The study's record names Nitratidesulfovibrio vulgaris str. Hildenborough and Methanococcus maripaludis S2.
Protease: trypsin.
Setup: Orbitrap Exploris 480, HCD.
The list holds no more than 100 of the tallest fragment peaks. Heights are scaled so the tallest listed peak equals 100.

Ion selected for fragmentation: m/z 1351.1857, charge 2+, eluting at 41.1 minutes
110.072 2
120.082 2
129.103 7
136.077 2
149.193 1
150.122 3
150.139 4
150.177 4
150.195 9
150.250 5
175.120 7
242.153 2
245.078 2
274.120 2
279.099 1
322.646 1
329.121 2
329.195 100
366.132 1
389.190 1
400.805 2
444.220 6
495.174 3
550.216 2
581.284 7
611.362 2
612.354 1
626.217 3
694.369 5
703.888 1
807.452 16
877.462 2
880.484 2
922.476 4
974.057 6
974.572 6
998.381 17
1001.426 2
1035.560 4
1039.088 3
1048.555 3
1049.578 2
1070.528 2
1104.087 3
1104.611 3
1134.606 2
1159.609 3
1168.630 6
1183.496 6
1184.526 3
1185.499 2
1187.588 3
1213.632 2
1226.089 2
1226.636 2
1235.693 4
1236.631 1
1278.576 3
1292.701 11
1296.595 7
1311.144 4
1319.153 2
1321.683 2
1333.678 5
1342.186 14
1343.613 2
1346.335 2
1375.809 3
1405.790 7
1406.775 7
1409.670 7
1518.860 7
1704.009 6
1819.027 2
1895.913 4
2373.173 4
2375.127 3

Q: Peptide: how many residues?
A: Peptide length = 24 residues.

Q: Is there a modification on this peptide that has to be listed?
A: No modifications to list.

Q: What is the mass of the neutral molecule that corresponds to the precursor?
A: With 1.00728 as the proton mass, (m/z − 1.00728) × 2 = 2700.357 Da.

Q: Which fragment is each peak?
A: imm. H at 110.072 | imm. Y at 136.077 | y1 at 175.120 | int DE at 245.078 | int YD at 279.099 | y3 at 329.195 | b3 at 366.132 | int MEK at 389.190 | y4 at 444.220 | b4 at 495.174 | y5 at 581.284 | b5 at 626.217 | y6 at 694.369 | y7 at 807.452 | y8 at 922.476 | y18++ at 974.057 | b8 at 998.381 | y9 at 1035.560 | y20++ at 1104.087 | y21-H2O++ at 1159.609 | y21++ at 1168.630 | b10 at 1183.496 | b22-H2O++ at 1226.636 | y11 at 1235.693 | b11-H2O at 1278.576 | y12 at 1292.701 | b11 at 1296.595 | prec-H2O++ at 1342.186 | y13 at 1405.790 | b12 at 1409.670 | y14 at 1518.860 | y16 at 1704.009 | y17 at 1819.027 | b21 at 2373.173

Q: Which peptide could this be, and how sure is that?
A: SYDEMEKDGKILGTVIDILHDPGR
Confidence in the match: near certain

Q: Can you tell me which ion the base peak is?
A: The signal at m/z 329.195 is annotated y3: the last 3 residues (PGR), charge 1+.

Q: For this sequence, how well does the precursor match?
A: Error +5.2 ppm vs. calculated m/z 1351.1787.

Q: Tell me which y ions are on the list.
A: y1, y3, y4, y5, y6, y7, y8, y9, y11, y12, y13, y14, y16, y17, y18, y20 and y21.